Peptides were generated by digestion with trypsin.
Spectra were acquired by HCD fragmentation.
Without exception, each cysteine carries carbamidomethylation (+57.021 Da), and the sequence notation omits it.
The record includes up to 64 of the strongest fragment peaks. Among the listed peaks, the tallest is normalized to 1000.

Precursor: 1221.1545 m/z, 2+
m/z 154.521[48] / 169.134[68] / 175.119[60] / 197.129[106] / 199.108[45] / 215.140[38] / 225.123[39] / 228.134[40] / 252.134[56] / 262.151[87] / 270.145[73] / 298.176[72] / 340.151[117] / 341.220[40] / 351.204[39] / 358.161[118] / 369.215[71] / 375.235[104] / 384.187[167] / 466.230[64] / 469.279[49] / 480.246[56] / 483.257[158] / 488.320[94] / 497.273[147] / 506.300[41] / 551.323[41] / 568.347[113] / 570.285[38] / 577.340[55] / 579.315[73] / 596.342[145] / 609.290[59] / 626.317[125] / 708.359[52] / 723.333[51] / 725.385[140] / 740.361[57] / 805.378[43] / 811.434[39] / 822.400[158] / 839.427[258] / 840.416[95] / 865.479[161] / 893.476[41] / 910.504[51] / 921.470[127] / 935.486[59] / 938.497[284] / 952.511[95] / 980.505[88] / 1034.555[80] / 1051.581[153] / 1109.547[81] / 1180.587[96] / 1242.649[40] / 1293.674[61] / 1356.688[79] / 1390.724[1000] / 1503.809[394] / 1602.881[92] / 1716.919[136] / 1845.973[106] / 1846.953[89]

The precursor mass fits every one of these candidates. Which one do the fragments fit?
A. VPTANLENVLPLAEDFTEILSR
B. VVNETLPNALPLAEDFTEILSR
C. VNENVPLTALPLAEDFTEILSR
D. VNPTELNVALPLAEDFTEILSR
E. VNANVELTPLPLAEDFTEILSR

A - VPTANLENVLPLAEDFTEILSR. Series b and y, matched ions: 23 for A, 14 for B, 13 for C, 13 for D and 13 for E.

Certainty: very high
Assignments:
  169.134 a2
  175.119 y1
  197.129 b2
  199.108 int. PT
  228.134 int. NL
  252.134 int. PTA-H2O
  262.151 y2
  270.145 int. PTA
  298.176 b3
  341.220 a4
  351.204 b4-H2O
  369.215 b4
  375.235 y3
  384.187 int. PTAN
  466.230 b5-NH3
  483.257 b5
  488.320 y4
  497.273 int. PTANL
  568.347 a6
  579.315 b6-NH3
  596.342 b6
  626.317 int. PTANLE
  708.359 b7-NH3
  725.385 b7
  811.434 a8
  822.400 b8-NH3
  839.427 b8
  865.479 y7
  910.504 a9
  921.470 b9-NH3
  938.497 b9
  980.505 y8
  1034.555 b10-NH3
  1051.581 b10
  1109.547 y9
  1180.587 y10
  1293.674 y11
  1390.724 y12
  1503.809 y13
  1602.881 y14
  1716.919 y15
  1845.973 y16
Probable second peptide in the scan: ELDINSDNAINFEEFLAM[Oxidation]VIK (2+, m/z 1221.10): b3 358.161, y4 506.300, y5 577.340, y10 1242.649, y11 1356.688